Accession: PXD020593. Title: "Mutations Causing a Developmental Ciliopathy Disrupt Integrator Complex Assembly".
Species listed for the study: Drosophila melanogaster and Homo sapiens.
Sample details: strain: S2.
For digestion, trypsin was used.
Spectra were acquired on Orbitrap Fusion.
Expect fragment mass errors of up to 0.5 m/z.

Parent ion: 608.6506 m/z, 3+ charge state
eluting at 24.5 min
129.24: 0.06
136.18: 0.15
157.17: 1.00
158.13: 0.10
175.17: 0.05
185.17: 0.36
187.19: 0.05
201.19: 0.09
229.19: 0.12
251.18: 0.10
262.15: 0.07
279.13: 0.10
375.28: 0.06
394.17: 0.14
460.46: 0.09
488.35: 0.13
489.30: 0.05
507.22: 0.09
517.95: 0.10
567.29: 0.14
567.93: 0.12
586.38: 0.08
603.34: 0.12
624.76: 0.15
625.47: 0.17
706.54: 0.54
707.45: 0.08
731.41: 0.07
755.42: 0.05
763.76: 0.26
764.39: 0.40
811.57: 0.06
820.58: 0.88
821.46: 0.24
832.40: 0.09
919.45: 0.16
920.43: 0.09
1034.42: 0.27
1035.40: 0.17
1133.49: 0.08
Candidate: AILDYDVDSTKDIISR
How sure: very high, 99%
Calculated monoisotopic mass: 1822.9313 Da
Precursor error: -0.7 ppm
Cleavages seen: 14 of 15
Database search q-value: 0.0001
Protein's organism: Drosophila melanogaster
Residues the ladder does not order: A1-I2
Assignments:
136.18,Y immonium
157.17,a2 or y1-H2O
175.17,y1
185.17,b2
262.15,y2
375.28,y3
460.46,y8^2
488.35,y4
489.30,y4 isotope
517.95,y9^2
567.29,y10^2
586.38,y5-NH3
603.34,y5
624.76,y11^2
706.54,y12^2
731.41,y6
763.76,y13^2
811.57,y14-H2O^2
820.58,y14^2
832.40,y7
919.45,y8
920.43,y8 isotope
1034.42,y9
1035.40,y9 isotope
1133.49,y10